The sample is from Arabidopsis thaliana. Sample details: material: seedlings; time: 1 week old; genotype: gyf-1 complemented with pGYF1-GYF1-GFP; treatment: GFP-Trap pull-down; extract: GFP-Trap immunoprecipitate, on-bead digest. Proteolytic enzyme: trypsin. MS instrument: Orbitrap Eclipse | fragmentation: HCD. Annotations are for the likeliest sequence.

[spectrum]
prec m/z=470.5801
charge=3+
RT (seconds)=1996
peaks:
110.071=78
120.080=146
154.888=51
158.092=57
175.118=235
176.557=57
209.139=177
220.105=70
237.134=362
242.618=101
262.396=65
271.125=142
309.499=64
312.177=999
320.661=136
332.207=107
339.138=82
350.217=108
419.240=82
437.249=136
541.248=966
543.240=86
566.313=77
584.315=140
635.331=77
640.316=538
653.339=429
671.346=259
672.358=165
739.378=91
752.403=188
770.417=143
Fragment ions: 175.118 [y1+ +R]; 312.177 [y2+ +H]; 242.618 [y4++ +GD]; 541.248 [y5+ +G]; 271.125 [y5++]; 640.316 [y6+ +V]; 320.661 [y6++]; 739.378 [y7+ +V]; 237.134 [b2+ +HV]; 350.217 [b3+ +I]; 437.249 [b4+ +S]; 584.315 [b5+ +F]; 671.346 [b6+ +S]; 770.417 [b7+ +V]; 158.092 [y1-NH3+]; 332.207 [b3-H2O+]; 419.240 [b4-H2O+]; 566.313 [b5-H2O+]; 653.339 [b6-H2O+]; 752.403 [b7-H2O+]; 209.139 [a2+]; 110.071 [imm H]; 120.080 [imm F]
Sequence: HVISFSVVGGDHR
Confidence: 99%
Mods: none
Precursor mass error: -1.9 ppm
Bonds covered: 10 of 12
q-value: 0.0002